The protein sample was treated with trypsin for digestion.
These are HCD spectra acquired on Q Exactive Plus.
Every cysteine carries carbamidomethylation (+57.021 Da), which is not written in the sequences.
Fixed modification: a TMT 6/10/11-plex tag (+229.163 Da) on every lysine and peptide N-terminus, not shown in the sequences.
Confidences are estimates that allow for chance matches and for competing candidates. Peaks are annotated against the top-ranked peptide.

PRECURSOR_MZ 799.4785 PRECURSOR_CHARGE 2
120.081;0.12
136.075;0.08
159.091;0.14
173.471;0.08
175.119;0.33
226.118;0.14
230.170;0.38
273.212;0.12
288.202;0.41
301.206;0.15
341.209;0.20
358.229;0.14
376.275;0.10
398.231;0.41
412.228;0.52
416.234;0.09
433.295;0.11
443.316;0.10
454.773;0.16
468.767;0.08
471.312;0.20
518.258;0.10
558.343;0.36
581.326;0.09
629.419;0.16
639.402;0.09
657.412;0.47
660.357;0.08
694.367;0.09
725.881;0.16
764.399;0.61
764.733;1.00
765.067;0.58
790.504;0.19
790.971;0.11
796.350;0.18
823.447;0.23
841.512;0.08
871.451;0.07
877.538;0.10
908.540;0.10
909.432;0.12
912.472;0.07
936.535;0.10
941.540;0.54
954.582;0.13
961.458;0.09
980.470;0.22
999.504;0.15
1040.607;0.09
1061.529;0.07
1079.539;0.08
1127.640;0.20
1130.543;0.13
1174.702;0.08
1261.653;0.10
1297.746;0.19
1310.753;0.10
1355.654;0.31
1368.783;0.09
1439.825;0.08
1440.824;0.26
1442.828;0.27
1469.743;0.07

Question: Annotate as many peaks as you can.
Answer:
175.12	y1+ +R
288.20	y2+ +I
941.54	y8+
1040.61	y9+ +V
1127.64	y10+ +S
1297.75	y12+ +GL
301.21	b1+ +A
358.23	b2+ +G
471.31	b3+ +L
558.34	b4+ +S
657.41	b5+ +V
954.58	b8+ +PSI
1310.75	b11+ +INE
639.40	b5-H2O+
273.21	a1+
443.32	a3+
629.42	a5+
230.17	tag ion

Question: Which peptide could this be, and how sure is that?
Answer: AGLSVPSIINEIR
Confidence in the match: confident
Could also be: none found

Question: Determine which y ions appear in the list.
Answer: y1, y2, y8, y9, y10 and y12.